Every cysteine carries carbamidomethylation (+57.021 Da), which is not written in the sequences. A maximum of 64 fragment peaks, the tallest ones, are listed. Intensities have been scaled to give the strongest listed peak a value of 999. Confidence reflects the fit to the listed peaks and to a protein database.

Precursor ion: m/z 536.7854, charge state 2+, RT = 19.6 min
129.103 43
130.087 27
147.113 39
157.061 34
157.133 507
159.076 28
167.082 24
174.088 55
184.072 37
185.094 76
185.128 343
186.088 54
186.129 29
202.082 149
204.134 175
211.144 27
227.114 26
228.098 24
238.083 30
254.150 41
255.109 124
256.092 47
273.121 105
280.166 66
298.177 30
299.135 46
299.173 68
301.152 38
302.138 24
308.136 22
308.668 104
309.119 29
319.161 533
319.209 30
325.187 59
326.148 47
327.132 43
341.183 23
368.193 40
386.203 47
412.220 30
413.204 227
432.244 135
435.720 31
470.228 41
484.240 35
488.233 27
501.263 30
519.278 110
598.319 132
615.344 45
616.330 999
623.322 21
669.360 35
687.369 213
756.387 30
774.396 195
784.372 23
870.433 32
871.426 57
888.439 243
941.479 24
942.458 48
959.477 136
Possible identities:
1. LANSAPSIN[Deamidated]GK, secure, 99%
Modifications: deamidation on N9
Elemental formula: C45H77N13O17
Calculated mass: 1071.5560 Da
Bonds covered: 10 of 10
Protein match: L-ascorbate oxidase homolog (OLEA9_A064167, A0A8S0QN07)
Residues: 350-360
Species: Olea europaea
Order not fixed by the main ion series: none
Fragment assignments: y6 = 616.330 | y3 = 319.161 | a2 = 157.133 | b2 = 185.128 | y9 = 888.439 | int(PSIN[Deamidated]) = 413.204 | y7 = 687.369 | y8 = 774.396 | y2 = 204.134 | int(NS) = 202.082 | y10 = 959.477 | y4 = 432.244 | y6-H2O = 598.319 | int(ANS-H2O) = 255.109 | y5 = 519.278 | int(ANS) = 273.121 | y6²⁺ = 308.668 | int(PS) = 185.094 | b3 = 299.173 | int(PSI-H2O) = 280.166 | int(NS-CO) = 174.088 | int(AN) = 186.088 | y10-NH3 = 942.458 | b4 = 386.203 | y1-H2O = 129.103 | int(PSIN[Deamidated]G) = 470.228 | b4-H2O = 368.193 | y1 = 147.113 | y3-H2O = 301.152 | int(NS-H2O) = 184.072 | y7-H2O = 669.360 | y9-H2O = 870.433 | y9-H2O²⁺ = 435.720 | y8-H2O = 756.387 | int(PSI) = 298.177 | y5-H2O = 501.263 | int(SA) = 159.076 | y1-NH3 = 130.087 | int(PS-H2O) = 167.082

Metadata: Taxon: Olea europaea subsp. europaea. Conditioned medium centrifuged, filtered (0.45/0.22 µm), lyophilized, TCA/acetone precipitated (or loaded directly), S-Trap trypsin digestion, C18 StageTip cleanup; nanoLC on 50 cm C18, 90 min gradient, Orbitrap Exploris 240 positive DDA top20 HCD. Experimental condition: strain: cultivar Galega vulgar, embryogenic line; material: conditioned culture medium (secretome). The enzyme used for digestion was trypsin. Acquisition was done on Orbitrap Exploris 240.